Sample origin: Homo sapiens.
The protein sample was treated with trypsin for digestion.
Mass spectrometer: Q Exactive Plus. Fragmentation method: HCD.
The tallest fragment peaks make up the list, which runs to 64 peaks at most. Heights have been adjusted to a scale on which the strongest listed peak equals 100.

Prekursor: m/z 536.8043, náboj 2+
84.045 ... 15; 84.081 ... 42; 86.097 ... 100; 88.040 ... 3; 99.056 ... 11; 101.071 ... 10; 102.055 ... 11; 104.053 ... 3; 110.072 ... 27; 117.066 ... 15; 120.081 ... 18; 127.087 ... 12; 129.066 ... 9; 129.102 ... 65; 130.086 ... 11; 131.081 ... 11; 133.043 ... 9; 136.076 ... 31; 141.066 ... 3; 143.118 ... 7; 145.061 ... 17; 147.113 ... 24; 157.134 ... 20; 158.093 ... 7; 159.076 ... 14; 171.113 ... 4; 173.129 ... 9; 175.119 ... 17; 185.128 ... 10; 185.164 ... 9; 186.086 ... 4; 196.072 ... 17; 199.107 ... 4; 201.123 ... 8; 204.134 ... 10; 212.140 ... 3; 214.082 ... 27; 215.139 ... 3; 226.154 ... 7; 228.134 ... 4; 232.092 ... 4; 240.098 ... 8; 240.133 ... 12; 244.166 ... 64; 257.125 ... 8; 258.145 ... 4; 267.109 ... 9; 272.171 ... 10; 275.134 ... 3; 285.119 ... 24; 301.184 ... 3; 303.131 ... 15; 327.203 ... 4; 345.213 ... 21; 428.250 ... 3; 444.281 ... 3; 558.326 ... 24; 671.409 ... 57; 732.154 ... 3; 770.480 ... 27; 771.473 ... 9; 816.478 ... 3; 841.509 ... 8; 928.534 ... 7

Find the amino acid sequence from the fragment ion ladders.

From precursor m/z 536.8043 and charge 2+, the neutral mass comes to 1071.594 Da.

y fragments, read from the C-terminus, starting with one water and one proton (19.018):
y1 147.113: +128.095 = K
y2 244.166: +97.053 = P
y3 345.213: +101.047 = T
y4 444.281: +99.068 = V
y5 558.326: +114.045 = N
y6 671.409: +113.083 = L/I
y7 770.480: +99.071 = V
y8 841.509: +71.029 = A
y9 928.534: +87.025 = S
What is left from the last y ion to MH+: 144.07 = a gap that may be G + S (this step gives no order)

b ladder (N-terminus first), start = proton (1.007):
b2 145.061: +144.054 = a gap that may be G + S (this step gives no order)
b3 232.092: +87.031 = S
b4 303.131: +71.039 = A

Partial sequence: [144.054 Da]SAVLNVTPK. L stands for leucine or isoleucine, which have the same mass.

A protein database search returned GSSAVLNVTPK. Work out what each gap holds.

144.054 Da is GS, whose residues add up to 144.053.
Calculated mass 1071.592 Da; observed 1071.594 Da.

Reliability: near certain
Fragment ions: immonium K-NH3 (84.08) | immonium L/I (86.10) | a2 (117.07) | y1-H2O (129.10) | y1-NH3 (130.09) | int. SA-CO (131.08) | int. SA-H2O (141.07) | int. AV-CO (143.12) | b2 (145.06) | y1 (147.11) | int. SA (159.08) | int. AV (171.11) | int. VT-CO (173.13) | int. TP (199.11) | int. VT (201.12) | b3-H2O (214.08) | y2-H2O (226.15) | int. LN (228.13) | b3 (232.09) | int. SAV-H2O (240.13) | y2 (244.17) | int. SAV (258.15) | a4 (275.13) | b4-H2O (285.12) | b4 (303.13) | y3-H2O (327.20) | y3 (345.21) | int. LNVT (428.25) | y4 (444.28) | y5 (558.33) | y6 (671.41) | y7 (770.48) | y8 (841.51) | y9 (928.53)